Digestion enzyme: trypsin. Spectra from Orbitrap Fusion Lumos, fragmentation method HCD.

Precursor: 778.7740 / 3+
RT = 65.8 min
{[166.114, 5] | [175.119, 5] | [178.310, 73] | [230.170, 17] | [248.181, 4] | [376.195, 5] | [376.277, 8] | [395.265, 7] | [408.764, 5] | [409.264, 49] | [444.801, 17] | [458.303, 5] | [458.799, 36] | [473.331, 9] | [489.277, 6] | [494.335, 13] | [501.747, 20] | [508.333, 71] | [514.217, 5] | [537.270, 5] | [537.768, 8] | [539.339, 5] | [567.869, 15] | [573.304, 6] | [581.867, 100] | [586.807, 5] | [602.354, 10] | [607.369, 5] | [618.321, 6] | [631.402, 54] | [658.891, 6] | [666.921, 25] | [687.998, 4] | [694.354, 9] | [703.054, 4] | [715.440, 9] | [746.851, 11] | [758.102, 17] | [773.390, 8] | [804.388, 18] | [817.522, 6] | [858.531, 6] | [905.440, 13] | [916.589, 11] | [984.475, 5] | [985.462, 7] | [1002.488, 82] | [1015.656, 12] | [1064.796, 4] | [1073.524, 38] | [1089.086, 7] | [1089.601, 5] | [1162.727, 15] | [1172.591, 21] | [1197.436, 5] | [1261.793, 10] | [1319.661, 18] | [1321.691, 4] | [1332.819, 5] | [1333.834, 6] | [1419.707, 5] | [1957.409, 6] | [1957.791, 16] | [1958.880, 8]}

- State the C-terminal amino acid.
  R, that is, arginine.

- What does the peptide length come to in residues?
  Residue count: 17.

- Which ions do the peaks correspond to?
  175.119: y1 | 230.170: whole tag | 376.195: y3 | 409.264: b3++ | 458.799: b4++ | 489.277: y4 | 501.747: y9++ | 508.333: b5++ | 514.217: internal PTGEE | 537.270: y10++ | 581.867: b6++ | 586.807: y11++ | 618.321: y5 | 631.402: b7++ | 666.921: b8++ | 715.440: b9++ | 804.388: y7 | 817.522: b3 | 905.440: y8 | 916.589: b4 | 984.475: y9-H2O | 985.462: y9-NH3 | 1002.488: y9 | 1015.656: b5 | 1073.524: y10 | 1162.727: b6 | 1172.591: y11 | 1261.793: b7 | 1319.661: y12

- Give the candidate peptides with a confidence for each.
  [TMT6plex]-K[TMT6plex]TEVVFVAPTGEEISNR
Assignment confidence: confident, 99%

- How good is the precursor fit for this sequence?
  The calculated m/z equals 778.7738; accordingly, the error equals +0.2 ppm.

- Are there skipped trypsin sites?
  It contains 1, located after K1.

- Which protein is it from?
  Methyl-CpG-binding domain-containing protein 11 (MBD11, Q9LW00), residues 32 to 48.

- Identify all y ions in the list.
  y1, y3, y4, y5, y7, y8, y9, y10, y11 and y12.